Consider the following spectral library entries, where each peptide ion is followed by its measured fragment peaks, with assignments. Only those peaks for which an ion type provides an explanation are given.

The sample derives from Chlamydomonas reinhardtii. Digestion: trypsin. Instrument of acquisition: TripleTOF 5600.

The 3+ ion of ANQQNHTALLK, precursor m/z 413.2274
147.112 431 (y1)
186.086 431 (b2)
260.194 213 (y2)
373.285 284 (y3)
398.739 284 (y7^2+)
407.549 431 (parent-NH3^3+)
444.323 284 (y4)
453.760 213 (y8-H2O^2+)
462.775 213 (y8^2+)
517.796 431 (y9-H2O^2+)
518.287 999 (y9-NH3^2+)
526.789 284 (y9^2+)
545.371 284 (y5)
575.305 284 (y10-NH3^2+)
583.811 213 (y10^2+)
Probability correct: 99%